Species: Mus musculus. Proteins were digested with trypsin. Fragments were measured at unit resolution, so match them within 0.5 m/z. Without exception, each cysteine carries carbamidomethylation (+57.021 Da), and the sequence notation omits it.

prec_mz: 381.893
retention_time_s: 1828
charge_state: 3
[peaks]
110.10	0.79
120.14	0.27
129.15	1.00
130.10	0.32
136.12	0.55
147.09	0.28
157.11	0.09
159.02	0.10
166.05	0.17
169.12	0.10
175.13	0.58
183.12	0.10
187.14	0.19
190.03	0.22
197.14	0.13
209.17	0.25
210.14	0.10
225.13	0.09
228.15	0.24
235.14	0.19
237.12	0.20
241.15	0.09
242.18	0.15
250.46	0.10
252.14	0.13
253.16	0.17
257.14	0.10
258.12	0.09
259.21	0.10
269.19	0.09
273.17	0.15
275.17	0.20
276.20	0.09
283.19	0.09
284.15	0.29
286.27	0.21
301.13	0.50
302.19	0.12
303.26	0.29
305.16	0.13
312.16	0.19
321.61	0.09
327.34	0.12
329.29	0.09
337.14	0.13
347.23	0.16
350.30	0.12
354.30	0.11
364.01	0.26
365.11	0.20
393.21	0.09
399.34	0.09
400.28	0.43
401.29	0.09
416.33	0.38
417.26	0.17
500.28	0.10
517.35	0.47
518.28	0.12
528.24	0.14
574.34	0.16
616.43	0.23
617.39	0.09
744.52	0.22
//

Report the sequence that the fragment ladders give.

Precursor (3+) at m/z 381.893: neutral mass 1142.657 Da.

y series, read from the C-terminus, beginning at water plus a proton (19.018):
y1 175.13: +156.11 = R
y2 303.26: +128.13 = K/Q
y3 416.33: +113.07 = L/I
y4 517.35: +101.02 = T
y5 616.43: +99.08 = V
y6 744.52: +128.09 = K/Q
From the final y ion to the full peptide (MH+): 399.14 = a gap (residues unknown)

Beginning at a proton (1.007), read the b ions from the N-terminus:
b2 301.13: +300.12 = a gap consistent with H + Y, or N + W
b3 400.28: +99.15 = V
b4 528.24: +127.96 = K/Q

Together the steps give (300.12 Da)V(K/Q)VTL(K/Q)R, with each open stretch written as its mass. Any L could be I.

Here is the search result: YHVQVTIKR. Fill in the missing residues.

300.12: YH, 300.122 by calculation
Calculated mass 1142.656 Da; observed 1142.657 Da.

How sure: near certain, 99%
Fragment matches:
m/z 110.10: imm. H
m/z 136.12: imm. Y
m/z 157.11: y_1-H2O+
m/z 175.13: y_1+
m/z 259.21: y_4++
m/z 273.17: a_2+
m/z 301.13: b_2+
m/z 303.26: y_2+
m/z 399.34: y_3-NH3+
m/z 400.28: b_3+
m/z 401.29: b_3+ 13C
m/z 416.33: y_3+
m/z 517.35: y_4+
m/z 518.28: y_4+ 13C
m/z 528.24: b_4+
m/z 616.43: y_5+
m/z 617.39: y_5+ 13C
m/z 744.52: y_6+